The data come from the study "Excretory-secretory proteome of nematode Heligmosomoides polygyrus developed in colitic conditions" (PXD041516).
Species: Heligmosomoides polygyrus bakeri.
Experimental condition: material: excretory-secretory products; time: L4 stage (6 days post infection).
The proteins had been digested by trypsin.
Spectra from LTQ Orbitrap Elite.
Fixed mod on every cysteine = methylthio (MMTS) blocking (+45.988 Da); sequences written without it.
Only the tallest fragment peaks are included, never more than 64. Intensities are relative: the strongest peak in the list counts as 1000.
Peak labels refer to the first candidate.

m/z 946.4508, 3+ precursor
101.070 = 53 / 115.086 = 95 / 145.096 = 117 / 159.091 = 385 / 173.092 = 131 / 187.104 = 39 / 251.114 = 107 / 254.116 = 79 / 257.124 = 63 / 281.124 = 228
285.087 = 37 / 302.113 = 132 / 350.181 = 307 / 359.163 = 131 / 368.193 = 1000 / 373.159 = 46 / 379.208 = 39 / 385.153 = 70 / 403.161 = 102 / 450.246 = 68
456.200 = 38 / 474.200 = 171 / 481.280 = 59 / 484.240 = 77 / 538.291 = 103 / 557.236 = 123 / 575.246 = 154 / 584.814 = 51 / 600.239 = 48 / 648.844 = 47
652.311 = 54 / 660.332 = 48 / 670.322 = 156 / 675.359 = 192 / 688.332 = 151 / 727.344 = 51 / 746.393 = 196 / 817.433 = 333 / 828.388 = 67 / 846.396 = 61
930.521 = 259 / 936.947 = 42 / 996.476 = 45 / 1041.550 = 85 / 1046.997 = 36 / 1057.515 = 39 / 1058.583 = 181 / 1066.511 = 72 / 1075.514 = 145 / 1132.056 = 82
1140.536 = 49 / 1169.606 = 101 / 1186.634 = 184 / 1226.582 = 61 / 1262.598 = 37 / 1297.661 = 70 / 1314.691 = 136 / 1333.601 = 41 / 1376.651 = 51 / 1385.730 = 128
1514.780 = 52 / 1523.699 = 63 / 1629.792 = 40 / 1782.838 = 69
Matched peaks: 368.193 y_3+; 481.280 y_4+; 538.291 y_5+; 675.359 y_6+; 746.393 y_7+; 817.433 y_8+; 930.521 y_9+; 1058.583 y_10+; 1186.634 y_11+; 1314.691 y_12+; 1385.730 y_13+; 1514.780 y_14+; 1629.792 y_15+; 996.476 y_18++; 1046.997 y_19++; 1075.514 y_20++; 1132.056 y_21++; 173.092 b_2+; 474.200 b_4+; 575.246 b_5+; 688.332 b_6+; 846.396 b_8+; 350.181 y_3-H2O+; 1041.550 y_10-NH3+; 1169.606 y_11-NH3+; 1297.661 y_12-NH3+; 936.947 y_17-H2O++; 1066.511 y_20-H2O++; 557.236 b_5-H2O+; 670.322 b_6-H2O+; 727.344 b_7-H2O+; 828.388 b_8-H2O+; 1226.582 b_23-H2O++; 145.096 a_2+; 660.332 a_6+; 251.114 int P[Oxidation]H; 257.124 int QQ; 302.113 int WD; 379.208 int AHGL; 385.153 int WDT-H2O; 403.161 int WDT; 101.070 Q immonium; 159.091 W immonium
Candidate sequences:
#1 TAWDTLGTTFNDEAQQQLAAHGLP[Oxidation]HV - 60%
#2 TAWDTLGTTFNDEAQQQLAAHGLPH[Oxidation]V - 10%